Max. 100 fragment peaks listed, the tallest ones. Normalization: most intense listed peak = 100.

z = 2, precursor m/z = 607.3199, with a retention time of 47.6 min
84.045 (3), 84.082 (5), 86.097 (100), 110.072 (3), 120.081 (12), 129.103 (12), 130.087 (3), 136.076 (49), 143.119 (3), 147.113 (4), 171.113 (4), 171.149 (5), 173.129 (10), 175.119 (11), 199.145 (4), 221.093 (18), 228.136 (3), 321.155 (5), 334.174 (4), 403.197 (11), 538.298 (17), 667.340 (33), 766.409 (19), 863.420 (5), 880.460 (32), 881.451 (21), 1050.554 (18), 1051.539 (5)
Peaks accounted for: 175.119 y1; 538.298 y4; 667.340 y5; 766.409 y6; 880.460 y7; 1050.554 y9; 221.093 b2; 334.174 b3; 321.155 y2-NH3; 863.420 y7-NH3; 143.119 int GI-CO; 171.113 int GI; 228.136 int IN; 84.045 E-H2O immonium; 86.097 L/I immonium; 136.076 Y immonium
First choice: YGINVESLYR
Match confidence: confident
Modifications: none
Formula: C55H84N14O17
Calculated mass: 1212.6139 Da
Precursor error: +9.4 ppm
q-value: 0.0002
From protein: NADH dehydrogenase (ubiquinone) complex I, assembly factor 6 homolog (DDB_G0291852, Q54E48)
Organism: Dictyostelium discoideum
Neutral mass: 1212.625 Da

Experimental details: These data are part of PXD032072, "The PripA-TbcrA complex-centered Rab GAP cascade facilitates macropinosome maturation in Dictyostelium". The sample analysed here came from Dictyostelium discoideum. The proteins had been digested by trypsin. Acquisition details: instrument Q Exactive, fragmentation HCD.